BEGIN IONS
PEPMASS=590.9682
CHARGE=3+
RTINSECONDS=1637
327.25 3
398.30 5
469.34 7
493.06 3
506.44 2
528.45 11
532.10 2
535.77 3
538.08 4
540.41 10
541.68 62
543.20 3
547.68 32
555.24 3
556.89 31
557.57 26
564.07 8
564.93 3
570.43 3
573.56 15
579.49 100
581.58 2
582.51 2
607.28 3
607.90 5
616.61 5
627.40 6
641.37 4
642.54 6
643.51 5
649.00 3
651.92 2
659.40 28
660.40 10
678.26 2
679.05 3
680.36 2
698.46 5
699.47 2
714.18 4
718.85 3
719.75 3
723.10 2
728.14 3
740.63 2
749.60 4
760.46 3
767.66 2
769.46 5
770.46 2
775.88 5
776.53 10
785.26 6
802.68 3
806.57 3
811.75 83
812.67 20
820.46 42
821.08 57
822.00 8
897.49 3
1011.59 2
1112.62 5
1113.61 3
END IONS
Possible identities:
* AALAAAASAAQNTPSGTNAL (prob. 90%)
Mods: none | Formula: C73H123N23O28 | Error: -4.5 ppm | Intensity explained: 38% | Cleavages seen: 11 of 19 | Protein match: CUGBP Elav-like family member 1 (CELF1, Q92879) | Protein positions: 265-284 | Protein's organism: Homo sapiens
Annotation:
  327.25 b_4
  398.30 b_5
  469.34 b_6
  528.45 y_11-H2O++
  540.41 b_7
  556.89 b_13++
  627.40 b_8
  641.37 y_7-H2O
  659.40 y_7
  660.40 y_7 M+1
  698.46 b_9
  699.47 b_9 M+1
  760.46 y_8
  769.46 b_10
  770.46 b_10 M+1
  811.75 b_19-H2O++
  820.46 b_19++
  897.49 b_11
  1011.59 b_12
  1112.62 b_13
  1113.61 b_13 M+1

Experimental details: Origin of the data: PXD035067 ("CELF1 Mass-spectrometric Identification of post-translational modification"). Species: Homo sapiens. Conditions of this sample: strain: MCF-10A; material: cells, GFP-CELF1 immunoprecipitate gel band; genotype: overexpression of GFP-tagged wild-type CELF1; extract: chymotrypsin digest. Enzymatic digestion was performed using chymotrypsin. Instrument = Orbitrap Fusion Lumos; fragmentation = CID. Fragment masses are of low resolution, good to about 0.5 m/z.